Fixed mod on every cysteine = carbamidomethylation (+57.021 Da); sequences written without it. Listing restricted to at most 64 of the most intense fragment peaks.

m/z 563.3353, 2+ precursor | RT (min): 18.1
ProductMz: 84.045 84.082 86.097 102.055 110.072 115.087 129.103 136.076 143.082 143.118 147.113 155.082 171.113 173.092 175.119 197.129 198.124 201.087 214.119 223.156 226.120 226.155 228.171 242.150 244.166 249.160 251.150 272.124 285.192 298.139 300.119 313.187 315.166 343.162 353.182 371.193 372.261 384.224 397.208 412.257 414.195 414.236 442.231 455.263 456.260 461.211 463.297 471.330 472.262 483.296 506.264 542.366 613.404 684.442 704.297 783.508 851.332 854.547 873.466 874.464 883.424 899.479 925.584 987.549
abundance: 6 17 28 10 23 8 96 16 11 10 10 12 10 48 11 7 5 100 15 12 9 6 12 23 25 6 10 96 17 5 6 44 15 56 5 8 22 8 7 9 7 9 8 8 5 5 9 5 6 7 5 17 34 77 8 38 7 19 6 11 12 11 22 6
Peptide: AEAAVAAAVKPK [99%]
Modified residues: none
Elemental formula: C50H88N14O15
Precursor mass error: +0.6 ppm
Share of listed intensity explained: 75%
Bonds covered: 10 of 11
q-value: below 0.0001
Protein's organism: Paracoccus denitrificans
Precursor neutral mass: 1124.656 Da
Order not shown by the fragments: A1-E2
Ion assignments:
b2	201.087
y1-18	129.103
b3	272.124
y7	684.442
b4	343.162
a2	173.092
internal-AAVA	313.187
y8	783.508
y6	613.404
y2	244.166
internal-AAV	242.150
y3	372.261
y10	925.584
y9	854.547
immonium K-17	84.082
y5	542.366
internal-AAA	214.119
a4	315.166
internal-VK	228.171
internal-AA	143.082
internal-AV	171.113
immonium E	102.055
y1	147.113
internal-AV-28	143.118
y10^2	463.297
a5	414.236
b5	442.231
internal-AA-28	115.087
internal-EAAV	371.193
y2-18	226.155
immonium E-18	84.045
y4	471.330

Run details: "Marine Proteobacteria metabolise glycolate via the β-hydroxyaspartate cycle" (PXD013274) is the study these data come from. Taxon: Paracoccus denitrificans PD1222. The sample: strain: PD1222; material: cells; time: mid-exponential phase; extract: SDS lysate, tryptic peptides (SP3). Peptides were produced with trypsin as the protease. MS/MS acquired on Q Exactive.